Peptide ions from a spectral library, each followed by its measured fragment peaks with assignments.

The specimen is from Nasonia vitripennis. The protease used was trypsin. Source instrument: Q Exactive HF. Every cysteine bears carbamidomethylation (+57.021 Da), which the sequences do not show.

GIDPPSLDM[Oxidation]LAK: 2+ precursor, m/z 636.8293
120.081/694
129.102/152 <y(1)-H2O>
130.086/74 <y(1)-NH3>
136.076/83
143.118/604 <a(2)>
147.113/155 <y(1)>
171.113/336 <b(2)>
175.118/85
185.092/350 <internal-PS>
213.087/142 <internal-DP>
217.097/135
218.149/59 <y(2)>
234.124/99
245.091/92
262.119/528
267.148/78
286.139/184 <b(3)>
320.124/132
364.165/84
387.201/69
409.186/124
429.246/353
445.736/272 <y(8)++>
462.263/256 <y(9)-CH4SO++>
494.262/999 <y(9)++>
511.237/73
646.298/230
647.291/63
664.300/87
717.334/294
728.308/127
777.393/133
793.408/101 <y(7)>
826.467/156 <y(8)-CH4SO>
841.393/174
864.401/244
890.463/564 <y(8)>
923.517/135 <y(9)-CH4SO>
987.515/322 <y(9)>
1011.475/184
Chance of being right: 99%

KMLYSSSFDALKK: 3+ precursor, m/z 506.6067
110.071/333
120.081/818 <imm F>
129.102/999 <y(1)-H2O>
130.086/230 <y(1)-NH3>
136.075/833 <imm Y>
147.113/402 <y(1)>
157.134/57
173.128/793
175.119/225
183.113/116
185.165/150
197.128/86
200.103/53
201.123/620
207.113/125
213.159/92
214.929/54
217.136/125
229.118/52
233.164/55
242.185/85
249.159/88
275.206/187 <y(2)>
294.179/269
387.270/102
416.037/55
418.995/113
419.993/377
459.327/155 <y(4)>
486.338/145
574.356/323 <y(5)>
614.399/321
619.378/94
721.423/166 <y(6)>
742.452/196
779.370/96 <b(7)-H2O>
797.386/57 <b(7)>
808.448/120 <y(7)>
813.492/744
982.527/58 <y(9)>
Chance of being right: 99%

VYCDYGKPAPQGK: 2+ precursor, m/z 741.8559
129.102/235 <y(1)-H2O>
130.086/66 <y(1)-NH3>
133.043/300 <imm C(cam)>
136.076/589 <imm Y>
147.112/92 <y(1)>
181.097/88
186.124/126 <y(2)-H2O>
204.134/364 <y(2)>
226.118/101 <internal-PQ>
235.144/899 <a(2)>
263.139/326 <b(2)>
276.064/237 <internal-CD>
315.165/82 <y(3)-NH3>
324.100/108 <internal-YC>
394.207/81 <internal-PAPQ>
411.233/71 <y(4)-H2O>
423.169/145 <b(3)>
429.245/830 <y(4)>
439.127/307 <internal-YCD>
473.261/71 <y(9)++>
496.148/59 <internal-CDYG>
500.281/66 <y(5)>
531.277/57
538.194/184 <b(4)>
579.323/67
597.334/999 <y(6)>
610.789/668 <y(11)++>
632.305/58
673.263/74
692.321/512 <y(12)++>
708.869/387
725.423/100 <y(7)>
733.346/58 <precursor-NH3++>
782.451/465 <y(8)>
792.328/104
945.513/373 <y(9)>
1054.460/110 <b(9)>
1060.538/418 <y(10)>
1203.544/61 <y(11)-NH3>
1220.569/502 <y(11)>
Chance of being right: 99%